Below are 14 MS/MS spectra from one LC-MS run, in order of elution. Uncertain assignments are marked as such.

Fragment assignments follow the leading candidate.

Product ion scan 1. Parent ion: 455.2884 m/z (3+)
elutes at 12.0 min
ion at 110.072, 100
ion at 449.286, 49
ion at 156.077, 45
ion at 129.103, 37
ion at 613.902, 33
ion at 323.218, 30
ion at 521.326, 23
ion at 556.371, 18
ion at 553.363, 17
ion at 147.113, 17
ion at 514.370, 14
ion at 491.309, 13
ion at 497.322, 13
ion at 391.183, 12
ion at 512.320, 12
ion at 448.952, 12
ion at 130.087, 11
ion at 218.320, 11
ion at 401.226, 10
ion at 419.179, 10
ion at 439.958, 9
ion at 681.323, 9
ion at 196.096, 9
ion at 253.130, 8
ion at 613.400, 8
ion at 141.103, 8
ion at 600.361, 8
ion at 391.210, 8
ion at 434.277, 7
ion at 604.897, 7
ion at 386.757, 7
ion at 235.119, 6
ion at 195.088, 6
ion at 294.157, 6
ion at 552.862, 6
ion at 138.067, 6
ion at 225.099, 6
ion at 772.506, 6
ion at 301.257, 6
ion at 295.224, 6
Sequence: no reliable match
Neutral mass: 1362.843 Da

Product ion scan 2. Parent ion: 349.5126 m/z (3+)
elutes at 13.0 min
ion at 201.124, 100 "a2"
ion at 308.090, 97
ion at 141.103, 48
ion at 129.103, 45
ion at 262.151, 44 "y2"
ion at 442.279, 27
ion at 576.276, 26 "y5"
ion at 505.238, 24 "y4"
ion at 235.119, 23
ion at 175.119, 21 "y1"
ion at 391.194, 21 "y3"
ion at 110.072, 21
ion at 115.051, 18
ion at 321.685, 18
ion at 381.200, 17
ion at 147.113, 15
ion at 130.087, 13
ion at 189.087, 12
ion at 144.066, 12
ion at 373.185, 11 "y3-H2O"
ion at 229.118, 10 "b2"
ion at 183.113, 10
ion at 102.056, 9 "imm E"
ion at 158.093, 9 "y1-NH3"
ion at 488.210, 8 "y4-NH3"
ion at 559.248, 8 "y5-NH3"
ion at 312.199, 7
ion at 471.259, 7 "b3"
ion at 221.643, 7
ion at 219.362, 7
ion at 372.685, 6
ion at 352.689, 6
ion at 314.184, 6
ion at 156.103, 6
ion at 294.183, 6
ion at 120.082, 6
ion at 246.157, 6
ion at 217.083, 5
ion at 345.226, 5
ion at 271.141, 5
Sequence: DLK(gg)ANESR (probable, 95%)
Mods: a diglycine remnant of ubiquitin on K3
Precursor error: +0.7 ppm
Neutral mass: 1045.516 Da

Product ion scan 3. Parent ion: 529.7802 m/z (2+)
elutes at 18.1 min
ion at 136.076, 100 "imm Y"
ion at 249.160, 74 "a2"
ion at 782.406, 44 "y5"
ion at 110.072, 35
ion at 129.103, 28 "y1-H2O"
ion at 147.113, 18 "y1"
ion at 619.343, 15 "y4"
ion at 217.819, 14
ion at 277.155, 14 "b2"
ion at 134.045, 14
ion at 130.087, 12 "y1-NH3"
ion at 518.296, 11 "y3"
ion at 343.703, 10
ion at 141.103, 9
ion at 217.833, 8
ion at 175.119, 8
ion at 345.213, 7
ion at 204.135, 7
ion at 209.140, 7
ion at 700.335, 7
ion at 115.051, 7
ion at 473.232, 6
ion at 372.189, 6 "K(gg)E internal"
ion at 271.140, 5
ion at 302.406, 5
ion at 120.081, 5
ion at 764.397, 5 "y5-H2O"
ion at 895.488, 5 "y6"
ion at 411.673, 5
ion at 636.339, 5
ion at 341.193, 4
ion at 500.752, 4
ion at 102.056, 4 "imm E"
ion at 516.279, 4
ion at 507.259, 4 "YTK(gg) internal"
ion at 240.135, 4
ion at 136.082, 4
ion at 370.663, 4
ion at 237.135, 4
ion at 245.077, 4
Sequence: YLYTK(gg)EK (probable, 95%)
Mods: a diglycine remnant of ubiquitin on K5
Precursor error: +1.4 ppm
Neutral mass: 1057.546 Da

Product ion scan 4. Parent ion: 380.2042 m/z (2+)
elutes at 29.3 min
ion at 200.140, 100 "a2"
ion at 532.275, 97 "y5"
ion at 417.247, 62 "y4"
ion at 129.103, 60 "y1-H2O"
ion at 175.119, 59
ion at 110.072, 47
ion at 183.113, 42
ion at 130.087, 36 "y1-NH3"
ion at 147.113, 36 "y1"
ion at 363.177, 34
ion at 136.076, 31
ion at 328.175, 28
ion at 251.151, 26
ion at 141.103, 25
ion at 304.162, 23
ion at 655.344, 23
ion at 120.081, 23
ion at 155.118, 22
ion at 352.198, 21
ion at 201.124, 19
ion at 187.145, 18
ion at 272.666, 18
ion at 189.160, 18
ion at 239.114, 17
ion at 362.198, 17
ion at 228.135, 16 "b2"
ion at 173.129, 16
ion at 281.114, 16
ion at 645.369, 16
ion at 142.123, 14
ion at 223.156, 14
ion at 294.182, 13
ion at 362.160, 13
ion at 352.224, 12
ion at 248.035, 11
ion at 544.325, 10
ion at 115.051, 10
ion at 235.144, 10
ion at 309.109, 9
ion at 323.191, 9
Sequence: NLDVGNK (likely, 70%)
Neutral mass: 758.394 Da

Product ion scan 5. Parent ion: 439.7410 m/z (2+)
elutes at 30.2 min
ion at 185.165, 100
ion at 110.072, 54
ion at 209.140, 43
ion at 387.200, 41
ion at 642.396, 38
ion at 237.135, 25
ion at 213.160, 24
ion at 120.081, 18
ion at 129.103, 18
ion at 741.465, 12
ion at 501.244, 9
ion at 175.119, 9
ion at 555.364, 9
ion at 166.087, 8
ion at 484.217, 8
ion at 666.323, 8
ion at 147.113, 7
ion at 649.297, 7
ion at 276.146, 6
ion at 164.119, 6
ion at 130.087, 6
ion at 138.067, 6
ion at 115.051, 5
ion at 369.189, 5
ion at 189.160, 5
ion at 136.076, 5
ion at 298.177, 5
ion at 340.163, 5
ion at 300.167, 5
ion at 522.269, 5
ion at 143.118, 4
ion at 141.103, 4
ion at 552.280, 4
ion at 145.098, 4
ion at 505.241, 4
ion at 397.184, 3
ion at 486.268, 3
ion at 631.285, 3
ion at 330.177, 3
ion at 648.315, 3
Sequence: unassigned
Neutral mass: 877.467 Da

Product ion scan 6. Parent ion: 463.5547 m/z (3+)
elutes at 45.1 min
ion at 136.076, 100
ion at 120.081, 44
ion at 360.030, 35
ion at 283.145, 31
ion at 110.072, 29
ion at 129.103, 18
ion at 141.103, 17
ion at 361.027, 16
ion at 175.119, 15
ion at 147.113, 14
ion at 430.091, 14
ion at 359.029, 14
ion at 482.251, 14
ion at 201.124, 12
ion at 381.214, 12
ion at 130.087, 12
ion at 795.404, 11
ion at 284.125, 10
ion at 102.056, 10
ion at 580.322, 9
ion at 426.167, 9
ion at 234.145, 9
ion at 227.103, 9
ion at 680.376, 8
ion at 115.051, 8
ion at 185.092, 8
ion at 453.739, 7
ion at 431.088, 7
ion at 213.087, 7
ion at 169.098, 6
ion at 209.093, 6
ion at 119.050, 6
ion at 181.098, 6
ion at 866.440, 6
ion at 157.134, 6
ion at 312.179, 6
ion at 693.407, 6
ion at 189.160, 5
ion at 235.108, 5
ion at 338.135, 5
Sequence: unassigned
Neutral mass: 1387.642 Da

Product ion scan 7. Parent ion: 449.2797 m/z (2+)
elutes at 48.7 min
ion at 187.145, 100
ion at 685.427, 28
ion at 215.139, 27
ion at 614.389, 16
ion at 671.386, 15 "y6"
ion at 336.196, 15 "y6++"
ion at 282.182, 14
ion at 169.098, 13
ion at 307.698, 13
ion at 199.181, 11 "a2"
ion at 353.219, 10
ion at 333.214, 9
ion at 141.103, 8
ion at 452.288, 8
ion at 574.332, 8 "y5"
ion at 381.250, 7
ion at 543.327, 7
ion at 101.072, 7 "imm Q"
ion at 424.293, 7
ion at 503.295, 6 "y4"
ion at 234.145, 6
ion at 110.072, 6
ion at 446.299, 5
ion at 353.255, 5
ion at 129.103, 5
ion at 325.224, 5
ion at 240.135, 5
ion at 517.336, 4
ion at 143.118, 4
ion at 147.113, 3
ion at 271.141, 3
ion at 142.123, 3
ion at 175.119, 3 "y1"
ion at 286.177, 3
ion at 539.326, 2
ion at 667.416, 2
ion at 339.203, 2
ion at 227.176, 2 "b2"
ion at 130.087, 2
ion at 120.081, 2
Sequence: IIPALQSR (likely, 75%)
Neutral mass: 896.545 Da

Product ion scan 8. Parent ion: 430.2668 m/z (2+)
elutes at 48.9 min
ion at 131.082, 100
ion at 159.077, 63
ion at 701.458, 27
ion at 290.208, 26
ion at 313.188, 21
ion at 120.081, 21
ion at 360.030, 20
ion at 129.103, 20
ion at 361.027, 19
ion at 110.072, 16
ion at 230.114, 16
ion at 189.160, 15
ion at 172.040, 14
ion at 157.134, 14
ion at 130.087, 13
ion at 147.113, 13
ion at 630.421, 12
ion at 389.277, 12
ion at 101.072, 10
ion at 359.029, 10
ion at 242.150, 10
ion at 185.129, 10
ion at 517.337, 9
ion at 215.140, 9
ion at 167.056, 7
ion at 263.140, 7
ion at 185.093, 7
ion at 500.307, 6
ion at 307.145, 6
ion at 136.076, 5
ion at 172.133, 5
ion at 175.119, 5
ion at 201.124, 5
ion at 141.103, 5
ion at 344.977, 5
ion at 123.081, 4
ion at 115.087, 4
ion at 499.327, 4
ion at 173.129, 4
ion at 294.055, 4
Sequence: no reliable match
Neutral mass: 858.519 Da

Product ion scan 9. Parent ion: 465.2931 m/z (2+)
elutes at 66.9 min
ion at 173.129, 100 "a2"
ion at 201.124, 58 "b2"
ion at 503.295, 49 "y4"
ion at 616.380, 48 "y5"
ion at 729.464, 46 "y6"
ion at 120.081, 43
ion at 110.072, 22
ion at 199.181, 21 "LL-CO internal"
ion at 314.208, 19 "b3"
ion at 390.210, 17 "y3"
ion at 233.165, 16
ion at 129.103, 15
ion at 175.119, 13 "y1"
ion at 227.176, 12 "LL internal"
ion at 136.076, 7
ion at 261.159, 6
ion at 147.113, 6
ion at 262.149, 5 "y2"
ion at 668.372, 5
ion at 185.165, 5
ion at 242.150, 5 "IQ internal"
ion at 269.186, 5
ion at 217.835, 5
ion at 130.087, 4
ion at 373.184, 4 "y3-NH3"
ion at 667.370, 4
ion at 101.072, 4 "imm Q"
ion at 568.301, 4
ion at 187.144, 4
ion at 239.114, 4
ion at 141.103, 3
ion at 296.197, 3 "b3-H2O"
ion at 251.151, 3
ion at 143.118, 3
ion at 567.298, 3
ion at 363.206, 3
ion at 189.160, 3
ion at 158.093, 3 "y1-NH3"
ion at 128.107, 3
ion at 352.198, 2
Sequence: SLLLIQSR (probable, 95%)
Mods: none
Precursor error: +1.2 ppm
Neutral mass: 928.572 Da

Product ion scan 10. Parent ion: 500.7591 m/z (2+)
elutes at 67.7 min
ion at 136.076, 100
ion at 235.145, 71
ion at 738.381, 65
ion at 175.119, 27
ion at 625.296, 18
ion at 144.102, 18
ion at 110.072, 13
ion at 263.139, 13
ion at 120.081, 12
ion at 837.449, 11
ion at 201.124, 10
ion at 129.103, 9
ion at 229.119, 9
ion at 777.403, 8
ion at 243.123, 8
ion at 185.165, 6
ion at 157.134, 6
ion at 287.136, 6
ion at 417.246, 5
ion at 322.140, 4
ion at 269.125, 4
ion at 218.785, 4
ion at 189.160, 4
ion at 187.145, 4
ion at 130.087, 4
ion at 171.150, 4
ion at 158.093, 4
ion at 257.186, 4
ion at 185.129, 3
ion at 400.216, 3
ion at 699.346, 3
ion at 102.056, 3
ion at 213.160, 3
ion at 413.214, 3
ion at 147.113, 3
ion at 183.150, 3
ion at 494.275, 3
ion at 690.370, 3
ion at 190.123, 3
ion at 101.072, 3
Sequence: not identified
Neutral mass: 999.504 Da

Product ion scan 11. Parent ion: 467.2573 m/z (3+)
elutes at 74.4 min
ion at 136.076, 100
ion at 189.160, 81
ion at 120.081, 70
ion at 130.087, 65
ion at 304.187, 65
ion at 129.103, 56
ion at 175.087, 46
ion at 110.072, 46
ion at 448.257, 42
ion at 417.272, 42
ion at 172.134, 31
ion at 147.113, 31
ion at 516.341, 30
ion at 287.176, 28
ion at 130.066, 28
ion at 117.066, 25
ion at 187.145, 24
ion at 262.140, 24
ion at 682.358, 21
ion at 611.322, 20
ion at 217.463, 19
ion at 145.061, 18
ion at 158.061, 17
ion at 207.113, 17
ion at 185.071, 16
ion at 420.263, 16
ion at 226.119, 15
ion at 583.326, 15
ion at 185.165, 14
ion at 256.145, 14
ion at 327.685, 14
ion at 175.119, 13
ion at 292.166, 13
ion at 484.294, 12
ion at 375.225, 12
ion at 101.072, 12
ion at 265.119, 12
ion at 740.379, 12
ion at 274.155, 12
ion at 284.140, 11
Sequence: no reliable match
Neutral mass: 1398.750 Da

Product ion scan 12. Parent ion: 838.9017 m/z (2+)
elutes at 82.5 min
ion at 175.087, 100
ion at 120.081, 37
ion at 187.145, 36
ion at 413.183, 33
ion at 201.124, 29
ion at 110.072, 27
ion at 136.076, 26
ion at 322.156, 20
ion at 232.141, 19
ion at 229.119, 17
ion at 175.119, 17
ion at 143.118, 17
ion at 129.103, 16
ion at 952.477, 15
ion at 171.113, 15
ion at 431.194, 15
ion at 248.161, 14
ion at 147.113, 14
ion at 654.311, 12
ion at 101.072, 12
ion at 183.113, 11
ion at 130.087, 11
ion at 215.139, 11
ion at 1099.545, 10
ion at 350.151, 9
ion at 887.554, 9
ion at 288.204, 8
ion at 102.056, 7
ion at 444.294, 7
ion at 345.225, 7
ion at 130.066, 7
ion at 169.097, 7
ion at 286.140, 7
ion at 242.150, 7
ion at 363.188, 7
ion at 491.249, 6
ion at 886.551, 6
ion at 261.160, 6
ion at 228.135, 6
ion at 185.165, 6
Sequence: unknown
Neutral mass: 1675.789 Da

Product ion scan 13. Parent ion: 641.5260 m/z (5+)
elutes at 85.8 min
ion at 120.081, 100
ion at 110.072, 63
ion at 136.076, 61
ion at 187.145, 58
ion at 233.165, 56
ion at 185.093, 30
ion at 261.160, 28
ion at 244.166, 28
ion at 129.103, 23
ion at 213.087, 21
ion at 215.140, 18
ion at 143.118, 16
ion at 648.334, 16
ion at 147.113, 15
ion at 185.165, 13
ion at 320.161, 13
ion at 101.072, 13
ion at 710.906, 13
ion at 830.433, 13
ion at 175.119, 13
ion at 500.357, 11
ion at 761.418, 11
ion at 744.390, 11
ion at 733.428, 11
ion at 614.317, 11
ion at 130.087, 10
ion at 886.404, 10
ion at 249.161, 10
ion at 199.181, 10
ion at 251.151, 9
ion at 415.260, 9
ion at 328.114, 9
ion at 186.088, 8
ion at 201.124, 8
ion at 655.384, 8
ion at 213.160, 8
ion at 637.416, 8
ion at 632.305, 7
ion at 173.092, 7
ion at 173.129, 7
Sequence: none found
Neutral mass: 3202.594 Da

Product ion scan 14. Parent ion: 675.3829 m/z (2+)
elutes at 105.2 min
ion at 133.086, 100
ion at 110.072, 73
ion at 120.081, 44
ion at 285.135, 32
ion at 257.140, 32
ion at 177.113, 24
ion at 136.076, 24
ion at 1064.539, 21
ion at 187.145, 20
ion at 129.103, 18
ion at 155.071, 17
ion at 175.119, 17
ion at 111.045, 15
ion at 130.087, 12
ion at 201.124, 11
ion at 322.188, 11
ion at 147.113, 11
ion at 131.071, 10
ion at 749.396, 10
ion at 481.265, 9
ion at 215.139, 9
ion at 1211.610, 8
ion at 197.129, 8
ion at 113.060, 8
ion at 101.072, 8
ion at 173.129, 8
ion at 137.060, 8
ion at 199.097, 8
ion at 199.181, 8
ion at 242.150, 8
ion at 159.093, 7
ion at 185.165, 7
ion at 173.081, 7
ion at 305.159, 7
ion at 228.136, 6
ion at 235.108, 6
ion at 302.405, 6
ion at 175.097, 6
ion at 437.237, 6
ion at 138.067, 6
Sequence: unidentified
Neutral mass: 1348.751 Da

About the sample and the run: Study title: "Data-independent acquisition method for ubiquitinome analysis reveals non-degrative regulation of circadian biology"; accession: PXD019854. The sample was obtained from Homo sapiens. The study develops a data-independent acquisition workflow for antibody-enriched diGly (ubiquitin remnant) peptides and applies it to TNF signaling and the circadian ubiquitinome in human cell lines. Experimental condition: strain: U2OS; material: cells; treatment: MG132 (proteasome inhibitor); dose: 10 µM; time: 4 h; medium: DMEM with 10% fetal bovine serum; extract: diGly (K-ε-GG) antibody enrichment; fraction: pool P2. Digestion protease: trypsin. Measured on Q Exactive (HCD).